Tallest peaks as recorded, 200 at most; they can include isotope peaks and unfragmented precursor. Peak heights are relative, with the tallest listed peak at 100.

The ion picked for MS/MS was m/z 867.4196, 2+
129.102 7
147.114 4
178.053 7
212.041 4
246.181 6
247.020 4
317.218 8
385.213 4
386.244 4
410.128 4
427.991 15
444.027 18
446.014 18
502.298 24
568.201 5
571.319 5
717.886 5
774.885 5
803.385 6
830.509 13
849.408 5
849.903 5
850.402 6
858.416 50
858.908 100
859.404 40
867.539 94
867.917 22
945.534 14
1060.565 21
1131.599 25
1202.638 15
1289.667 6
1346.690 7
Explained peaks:
147.114,y1 +K
246.181,y2 +V
317.218,y3 +A
502.298,y6 +GGA
830.509,y9 +LSK
945.534,y10 +D
1060.565,y11 +D
1131.599,y12 +A
1202.638,y13 +A
1289.667,y14 +S
1346.690,y15 +G
774.885,y17++ +DS
803.385,y18++ +G
129.102,y1-H2O
858.416,p-H2O++
858.908,p-NH3++
859.404,p-NH3++ iso1
Best hit: QGDSGSAADDLSKGGAAVK, probability 0.99
Mods: none | Error: +1.1 ppm | Intensity explained: 61% | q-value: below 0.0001 | Source protein: Probable outer membrane protein (PA2760, Q9I083) | Observed mass: 1732.825 Da

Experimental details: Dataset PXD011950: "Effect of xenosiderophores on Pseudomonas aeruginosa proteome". Species of origin: Pseudomonas aeruginosa PAO1. Digestion was done with trypsin. Recorded on Q Exactive.